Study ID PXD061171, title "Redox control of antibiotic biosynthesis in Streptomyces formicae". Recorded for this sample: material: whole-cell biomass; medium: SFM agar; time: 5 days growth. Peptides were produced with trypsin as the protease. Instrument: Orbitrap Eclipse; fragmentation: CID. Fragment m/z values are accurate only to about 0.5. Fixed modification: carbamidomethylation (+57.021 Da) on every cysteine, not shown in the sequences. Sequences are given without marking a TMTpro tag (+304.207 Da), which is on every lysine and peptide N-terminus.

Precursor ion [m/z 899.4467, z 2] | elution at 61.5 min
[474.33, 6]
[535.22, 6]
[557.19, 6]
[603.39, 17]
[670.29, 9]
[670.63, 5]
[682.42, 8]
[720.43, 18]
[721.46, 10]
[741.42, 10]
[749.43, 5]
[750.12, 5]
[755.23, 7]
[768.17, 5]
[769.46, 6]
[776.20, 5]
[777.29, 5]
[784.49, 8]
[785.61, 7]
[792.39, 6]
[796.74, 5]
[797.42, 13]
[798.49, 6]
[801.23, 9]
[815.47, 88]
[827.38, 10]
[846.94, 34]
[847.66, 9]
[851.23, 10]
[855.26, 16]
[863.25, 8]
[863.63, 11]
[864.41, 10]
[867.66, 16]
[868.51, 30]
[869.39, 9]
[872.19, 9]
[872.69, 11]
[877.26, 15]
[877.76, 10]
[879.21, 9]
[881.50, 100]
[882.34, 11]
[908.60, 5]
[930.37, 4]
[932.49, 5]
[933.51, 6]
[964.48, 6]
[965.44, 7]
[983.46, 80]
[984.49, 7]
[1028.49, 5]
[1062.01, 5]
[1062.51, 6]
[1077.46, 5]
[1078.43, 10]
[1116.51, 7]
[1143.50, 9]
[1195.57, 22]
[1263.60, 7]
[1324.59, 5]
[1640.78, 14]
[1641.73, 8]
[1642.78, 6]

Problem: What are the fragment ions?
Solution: 474.33 y4; 603.39 y5; 815.47 y7; 930.37 y8; 1116.51 y10; 1263.60 y11; 535.22 b2; 682.42 b3; 868.51 b5; 983.46 b6; 1195.57 b8; 1324.59 b9; 797.42 y7-18; 965.44 b6-18; 1062.51 b7-18; 869.39 b5 iso1; 984.49 b6 iso1

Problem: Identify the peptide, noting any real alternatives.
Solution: {"TEFGEDPDEVTVR": "very high"}

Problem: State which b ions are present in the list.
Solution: b2, b3, b5, b6, b8 and b9.

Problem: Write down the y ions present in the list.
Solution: y4, y5, y7, y8, y10 and y11.